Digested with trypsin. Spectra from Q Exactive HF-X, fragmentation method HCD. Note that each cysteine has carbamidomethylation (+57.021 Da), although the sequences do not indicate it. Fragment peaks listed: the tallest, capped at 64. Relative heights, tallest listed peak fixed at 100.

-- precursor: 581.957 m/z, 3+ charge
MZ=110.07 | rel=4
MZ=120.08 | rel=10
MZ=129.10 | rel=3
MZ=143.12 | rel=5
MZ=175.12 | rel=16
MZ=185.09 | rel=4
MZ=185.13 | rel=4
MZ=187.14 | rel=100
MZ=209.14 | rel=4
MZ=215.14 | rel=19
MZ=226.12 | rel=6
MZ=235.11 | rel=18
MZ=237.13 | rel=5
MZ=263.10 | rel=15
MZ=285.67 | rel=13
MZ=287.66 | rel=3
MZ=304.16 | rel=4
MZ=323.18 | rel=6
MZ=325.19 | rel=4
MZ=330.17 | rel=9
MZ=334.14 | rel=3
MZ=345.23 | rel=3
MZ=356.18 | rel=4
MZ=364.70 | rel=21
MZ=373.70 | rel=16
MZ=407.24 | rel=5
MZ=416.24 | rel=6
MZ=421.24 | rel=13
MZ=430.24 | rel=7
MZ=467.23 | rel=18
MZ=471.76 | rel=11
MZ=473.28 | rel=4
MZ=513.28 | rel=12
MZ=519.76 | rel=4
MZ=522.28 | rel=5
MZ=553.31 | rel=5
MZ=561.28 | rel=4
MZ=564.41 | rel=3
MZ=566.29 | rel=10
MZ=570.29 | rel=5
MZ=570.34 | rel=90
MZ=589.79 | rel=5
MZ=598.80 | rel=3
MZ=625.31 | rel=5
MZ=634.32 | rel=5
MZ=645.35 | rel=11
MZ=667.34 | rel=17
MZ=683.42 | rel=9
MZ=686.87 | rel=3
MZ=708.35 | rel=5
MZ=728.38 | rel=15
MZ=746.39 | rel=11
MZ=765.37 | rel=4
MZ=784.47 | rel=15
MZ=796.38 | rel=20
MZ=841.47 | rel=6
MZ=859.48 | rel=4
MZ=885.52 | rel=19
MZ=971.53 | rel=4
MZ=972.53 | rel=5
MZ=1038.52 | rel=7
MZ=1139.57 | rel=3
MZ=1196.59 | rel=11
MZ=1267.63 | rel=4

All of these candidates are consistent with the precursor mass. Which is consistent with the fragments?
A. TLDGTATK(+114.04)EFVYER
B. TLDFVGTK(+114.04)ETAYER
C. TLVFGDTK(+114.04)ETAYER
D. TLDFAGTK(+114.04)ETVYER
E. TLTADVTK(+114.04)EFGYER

D (TLDFAGTK(+114.04)ETVYER). Matching b and y ions: 8 for A, 8 for B, 5 for C, 18 for D and 5 for E.

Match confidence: 99%
Identified fragments: {"y1 +R": 175.12, "y2 +E": 304.16, "y3 +Y": 467.23, "y4 +V": 566.29, "y5 +T": 667.34, "y6 +E": 796.38, "y7 +K(+114.04)": 1038.52, "y7++": 519.76, "y8 +T": 1139.57, "y8++": 570.29, "y9 +G": 1196.59, "y9++": 598.80, "y10 +A": 1267.63, "y10++": 634.32, "y12++ +DF": 765.37, "b2 +TL": 215.14, "b3 +D": 330.17, "b10++": 589.79, "y8-H2O++": 561.28, "y10-H2O++": 625.31, "a2": 187.14, "DF-CO internal": 235.11, "DF internal": 263.10, "DFA internal": 334.14, "imm(F)": 120.08}